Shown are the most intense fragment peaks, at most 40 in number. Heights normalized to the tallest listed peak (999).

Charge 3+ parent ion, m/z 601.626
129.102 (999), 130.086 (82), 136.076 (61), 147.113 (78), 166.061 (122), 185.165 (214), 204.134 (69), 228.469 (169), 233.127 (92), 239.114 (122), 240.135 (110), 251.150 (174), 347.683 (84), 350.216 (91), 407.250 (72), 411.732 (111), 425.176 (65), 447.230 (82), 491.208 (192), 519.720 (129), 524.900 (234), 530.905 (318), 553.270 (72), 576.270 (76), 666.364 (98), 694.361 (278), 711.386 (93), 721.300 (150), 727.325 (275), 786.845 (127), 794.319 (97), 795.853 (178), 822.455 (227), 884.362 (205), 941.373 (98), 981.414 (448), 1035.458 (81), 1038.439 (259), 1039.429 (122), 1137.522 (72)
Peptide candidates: {"RIHTGEKPYVCPDCGK": "90%"}
Modifications: none | Chemical formula: C77H123N23O23S2 | Theoretical neutral mass: 1801.8604 Da | Matched intensity: 49% | Bond coverage: 7 of 15 | Species: Homo sapiens | Measured neutral mass: 1801.856 Da | Residues whose order the peaks leave open: R1-H3, T4-E6, V10-C14
Labelled peaks:
- 129.102: y1-H2O
- 130.086: y1-NH3
- 136.076: imm Y
- 147.113: y1
- 204.134: y2
- 347.683: b6++
- 407.250: b3
- 411.732: b7++
- 425.176: int. HTGE
- 491.208: y9++
- 666.364: a6
- 694.361: b6
- 721.300: y7
- 822.455: b7
- 884.362: y8
- 981.414: y9

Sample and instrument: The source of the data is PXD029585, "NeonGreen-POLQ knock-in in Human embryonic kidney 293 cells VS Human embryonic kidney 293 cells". Origin (species): Homo sapiens. The sample: strain: HEK-293T; material: nuclear extract; extract: mNeonGreen-Trap immunoprecipitation. Proteins were subjected to digestion with trypsin. Fragmentation: HCD; instrument: Orbitrap Exploris 480.